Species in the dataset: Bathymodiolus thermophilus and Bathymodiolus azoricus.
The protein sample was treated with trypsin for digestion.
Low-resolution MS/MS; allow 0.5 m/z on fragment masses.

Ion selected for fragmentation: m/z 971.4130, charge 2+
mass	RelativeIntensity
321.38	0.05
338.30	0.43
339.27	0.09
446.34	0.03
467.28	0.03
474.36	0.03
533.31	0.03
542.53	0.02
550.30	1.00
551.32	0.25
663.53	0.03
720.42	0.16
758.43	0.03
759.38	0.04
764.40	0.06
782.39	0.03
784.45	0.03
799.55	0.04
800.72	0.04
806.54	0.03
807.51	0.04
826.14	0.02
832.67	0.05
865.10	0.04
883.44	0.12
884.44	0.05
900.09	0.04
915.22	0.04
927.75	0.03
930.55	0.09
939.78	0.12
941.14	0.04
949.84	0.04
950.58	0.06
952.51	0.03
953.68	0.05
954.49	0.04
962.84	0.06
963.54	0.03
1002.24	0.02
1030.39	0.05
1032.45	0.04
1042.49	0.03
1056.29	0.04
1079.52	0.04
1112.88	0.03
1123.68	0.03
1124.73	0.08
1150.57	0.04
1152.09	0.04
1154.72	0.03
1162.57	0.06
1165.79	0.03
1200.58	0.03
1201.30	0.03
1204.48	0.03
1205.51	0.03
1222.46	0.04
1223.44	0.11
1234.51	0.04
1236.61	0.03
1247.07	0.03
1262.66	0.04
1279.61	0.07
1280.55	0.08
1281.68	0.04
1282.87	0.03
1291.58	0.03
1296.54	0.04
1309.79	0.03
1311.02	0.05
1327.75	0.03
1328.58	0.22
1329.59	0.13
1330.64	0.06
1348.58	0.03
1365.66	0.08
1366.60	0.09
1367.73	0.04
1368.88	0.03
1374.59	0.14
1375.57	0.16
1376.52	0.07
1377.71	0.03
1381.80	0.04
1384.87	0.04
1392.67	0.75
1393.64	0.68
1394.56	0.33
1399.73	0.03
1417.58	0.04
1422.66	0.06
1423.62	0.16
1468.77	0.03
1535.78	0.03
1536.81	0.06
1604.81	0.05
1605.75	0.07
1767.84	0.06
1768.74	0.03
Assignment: YDQLGGM[Oxidation]MM[Oxidation]YGIPDYR
Certainty: favoured
Other contenders: YDQLGGMM[Oxidation]M[Oxidation]YGIPDYR - outside chance
Peak labels under the best match: 550.30 y4, 1392.67 b12, 1393.64 b12 isotope, 338.30 y2, 551.32 y4 isotope, 720.42 y6, 1375.57 b12-NH3, 1374.59 b12-H2O, 883.44 y7, 1365.66 y11, 1279.61 b11, 1376.52 b12-NH3 isotope, 1422.66 y12, 764.40 b7-NH3, 1767.84 b15, 1604.81 b14, 1222.46 b10, 1205.51 b10-NH3, 1204.48 b10-H2O, 1291.58 y10-NH3, 663.53 y5, 1348.58 y11-NH3, 533.31 y4-NH3, 1768.74 b15 isotope, 1042.49 b9-NH3, 1535.78 y13